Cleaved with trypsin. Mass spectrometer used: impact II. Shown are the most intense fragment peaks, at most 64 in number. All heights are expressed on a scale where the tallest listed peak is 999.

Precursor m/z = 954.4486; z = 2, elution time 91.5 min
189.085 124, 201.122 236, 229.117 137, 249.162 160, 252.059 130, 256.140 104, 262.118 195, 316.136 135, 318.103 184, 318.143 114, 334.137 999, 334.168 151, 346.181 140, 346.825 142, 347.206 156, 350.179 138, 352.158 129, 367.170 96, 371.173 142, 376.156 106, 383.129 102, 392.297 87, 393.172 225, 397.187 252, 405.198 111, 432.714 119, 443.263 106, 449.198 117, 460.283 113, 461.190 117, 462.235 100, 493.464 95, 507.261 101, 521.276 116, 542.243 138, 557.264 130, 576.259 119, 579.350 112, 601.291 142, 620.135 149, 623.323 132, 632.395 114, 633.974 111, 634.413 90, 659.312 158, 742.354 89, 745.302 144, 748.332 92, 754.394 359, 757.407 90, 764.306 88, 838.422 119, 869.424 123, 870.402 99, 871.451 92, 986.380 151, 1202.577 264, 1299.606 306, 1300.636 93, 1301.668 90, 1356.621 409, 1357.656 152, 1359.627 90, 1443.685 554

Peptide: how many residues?
Its length is 16 residues.

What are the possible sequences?
TSYISGPWFDMYLTAR (99%)

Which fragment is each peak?
347.206  y3+
460.283  y4+
754.394  y6+
869.424  y7+
1202.577  y9+
1299.606  y10+
1356.621  y11+
1443.685  y12+
189.085  b2+
443.263  y4-NH3+
334.137  b3-H2O+

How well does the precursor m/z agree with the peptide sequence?
We calculate m/z 954.4535, so the error is -5.1 ppm.

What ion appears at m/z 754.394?
The signal at m/z 754.394 corresponds to y6+, namely the last 6 residues (MYLTAR), charge 1+.

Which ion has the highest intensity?
The annotation at m/z 334.137 is b3-H2O+, which stands for the first 3 residues (TSY), charge 1+ after loss of water.